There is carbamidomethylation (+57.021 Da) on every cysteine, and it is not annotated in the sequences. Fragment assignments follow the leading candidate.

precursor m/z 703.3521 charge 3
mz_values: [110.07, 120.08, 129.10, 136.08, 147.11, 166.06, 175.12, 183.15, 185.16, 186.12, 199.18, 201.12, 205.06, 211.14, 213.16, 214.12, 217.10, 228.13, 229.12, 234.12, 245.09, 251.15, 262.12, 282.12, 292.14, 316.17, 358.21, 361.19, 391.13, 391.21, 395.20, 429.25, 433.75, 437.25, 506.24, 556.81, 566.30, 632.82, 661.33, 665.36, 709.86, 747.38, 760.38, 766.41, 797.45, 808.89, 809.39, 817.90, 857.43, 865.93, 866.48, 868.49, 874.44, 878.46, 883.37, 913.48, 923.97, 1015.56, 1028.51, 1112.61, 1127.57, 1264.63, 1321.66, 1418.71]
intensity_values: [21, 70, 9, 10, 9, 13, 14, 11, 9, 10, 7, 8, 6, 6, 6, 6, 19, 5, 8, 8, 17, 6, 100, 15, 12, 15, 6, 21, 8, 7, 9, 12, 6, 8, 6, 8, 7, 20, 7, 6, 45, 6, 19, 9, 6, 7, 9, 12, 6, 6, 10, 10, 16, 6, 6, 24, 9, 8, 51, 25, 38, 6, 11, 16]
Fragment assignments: 175.12 y1 +R, 437.25 y3 +VY, 566.30 y4 +E, 665.36 y5 +V, 766.41 y6 +T, 913.48 y7 +F, 1028.51 y8 +D, 1127.57 y9 +V, 1264.63 y10 +H, 632.82 y10++, 1321.66 y11 +G, 661.33 y11++, 1418.71 y12 +P, 709.86 y12++, 760.38 y13++ +T, 817.90 y14++ +D, 874.44 y15++ +I, 923.97 y16++ +V, 262.12 b2 +FN, 361.19 b3 +V, 506.24 y8-NH3++, 808.89 y14-H2O++, 865.93 y15-NH3++, 245.09 b2-NH3, 234.12 a2, 185.16 int VI-CO, 186.12 int NV-CO, 201.12 int TV, 213.16 int VI, 214.12 int NV, 229.12 int ID, 292.14 int PGH, 391.21 int PGHV, 110.07 Imm-H, 120.08 Imm-F, 136.08 Imm-Y, 809.39 y14-H2O++ isotope
Plausible peptides: {"FNVIDTPGHVDFTVEVYR": "secure"}
PTMs: none | Explained intensity: 72% | Backbone bonds with an ion: 15 of 17 | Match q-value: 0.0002 | Source protein: Elongation factor G 2 (fusA2, Q9KPM5) | Precursor neutral mass: 2107.034 Da | Order taken from the database: F1-N2, V16-Y17

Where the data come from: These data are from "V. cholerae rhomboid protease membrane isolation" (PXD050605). The sample is from Vibrio cholerae O1 biovar El Tor str. N16961. The sample: strain: N16961; material: membrane fraction; fraction: gel band 10. Cleaved with trypsin. The mass spectrometer used for acquisition was Orbitrap Fusion Lumos.